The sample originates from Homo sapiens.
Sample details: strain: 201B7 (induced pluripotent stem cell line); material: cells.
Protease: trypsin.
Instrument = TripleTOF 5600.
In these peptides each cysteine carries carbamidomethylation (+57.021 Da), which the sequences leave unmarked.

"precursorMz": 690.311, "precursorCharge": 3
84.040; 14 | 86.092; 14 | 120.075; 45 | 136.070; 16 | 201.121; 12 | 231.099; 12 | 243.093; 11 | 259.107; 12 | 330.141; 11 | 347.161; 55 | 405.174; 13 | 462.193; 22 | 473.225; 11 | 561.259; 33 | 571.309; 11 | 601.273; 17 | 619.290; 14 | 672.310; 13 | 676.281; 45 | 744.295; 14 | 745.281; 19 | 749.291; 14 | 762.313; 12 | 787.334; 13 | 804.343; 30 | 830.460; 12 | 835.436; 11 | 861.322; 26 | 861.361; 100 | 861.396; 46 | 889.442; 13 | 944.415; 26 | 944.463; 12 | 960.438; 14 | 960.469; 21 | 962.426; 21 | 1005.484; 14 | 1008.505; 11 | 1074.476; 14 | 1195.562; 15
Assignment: QFEQNDLSFVGQDVDGDR
Match probability: 99%
Monoisotopic mass: 2067.9134 Da | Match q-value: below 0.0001 | Protein match: CTP synthase 2 (CTPS2, Q9NRF8) | Species: Homo sapiens
Peaks accounted for: 201.121 LS internal, 259.107 b2-NH3, 330.141 y3-NH3, 347.161 y3, 405.174 b3, 462.193 y4, 561.259 y5, 676.281 y6, 744.295 b6-H2O, 745.281 b6-NH3, 762.313 b6, 787.334 y7-NH3, 804.343 y7, 861.361 y8, 944.415 b8-H2O, 960.438 y9, 962.426 b8